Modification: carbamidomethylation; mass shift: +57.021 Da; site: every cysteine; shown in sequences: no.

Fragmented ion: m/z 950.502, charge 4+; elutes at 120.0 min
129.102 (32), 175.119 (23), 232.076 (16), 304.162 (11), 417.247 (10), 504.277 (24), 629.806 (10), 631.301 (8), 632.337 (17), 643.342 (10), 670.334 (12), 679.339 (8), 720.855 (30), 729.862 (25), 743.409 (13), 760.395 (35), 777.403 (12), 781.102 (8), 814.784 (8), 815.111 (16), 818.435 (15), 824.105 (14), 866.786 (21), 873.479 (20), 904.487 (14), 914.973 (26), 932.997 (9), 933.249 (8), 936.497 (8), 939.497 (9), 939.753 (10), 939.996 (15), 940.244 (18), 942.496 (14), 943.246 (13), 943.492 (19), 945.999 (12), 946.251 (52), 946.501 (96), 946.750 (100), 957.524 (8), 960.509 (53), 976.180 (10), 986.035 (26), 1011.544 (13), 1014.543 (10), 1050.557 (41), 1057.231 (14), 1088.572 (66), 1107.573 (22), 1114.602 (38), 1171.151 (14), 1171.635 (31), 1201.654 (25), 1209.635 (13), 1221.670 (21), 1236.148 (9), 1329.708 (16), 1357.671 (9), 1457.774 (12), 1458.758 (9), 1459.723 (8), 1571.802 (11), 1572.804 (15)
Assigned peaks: 175.119 [y1], 304.162 [y2], 417.247 [y3], 504.277 [y4], 632.337 [y5], 760.395 [y6], 873.479 [y7], 960.509 [y8], 1088.572 [y9], 1201.654 [y10], 1329.708 [y11], 1457.774 [y12], 957.524 [y16²⁺], 986.035 [y17²⁺], 1050.557 [y18²⁺], 1114.602 [y19²⁺], 743.409 [y19³⁺], 1171.151 [y20²⁺], 781.102 [y20³⁺], 1221.670 [y21²⁺], 814.784 [y21³⁺], 232.076 [b2], 631.301 [b6], 1011.544 [b10], 629.806 [b12²⁺], 1357.671 [b13], 679.339 [b13²⁺], 729.862 [b14²⁺], 1571.802 [b15], 914.973 [b17²⁺], 943.492 [b18²⁺], 1107.573 [b21²⁺], 824.105 [b23³⁺], 866.786 [b24³⁺], 904.487 [b25³⁺], 976.180 [b27³⁺], 942.496 [y8-H2O], 670.334 [b13-H2O²⁺], 720.855 [b14-H2O²⁺], 777.403 [b15-H2O²⁺], 945.999 [precursor-H2O⁴⁺], 946.251 [precursor-NH3⁴⁺], 815.111 [y21³⁺+i], 946.501 [precursor-NH3⁴⁺+i], 946.750 [precursor-NH3⁴⁺+2i], 1572.804 [b15+i]
Top hit: ACGVSRPVIACSVTIKEGSQLKQQIQSIQQSIER, probability 99%
Mods: only the fixed ones; Molecular formula: C159H276N50O53S2; Theoretical neutral mass: 3797.9880 Da; Source protein: NHP2-like protein 1 (SNU13, P55769); Position in protein: 92-125; Taxon: Homo sapiens; Observed mass: 3797.979 Da; Residues whose order the peaks leave open: A1-C2, G3-R6, P7-A10, C11-S12, S19-L21

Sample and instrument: The sample was obtained from Homo sapiens. Sample details: strain: K562; material: nuclear fraction; extract: total protein; method: nanoLC-MS/MS Q Exactive Plus, data-dependent; fraction: unfractionated. Proteolysis: trypsin. Fragmented by HCD.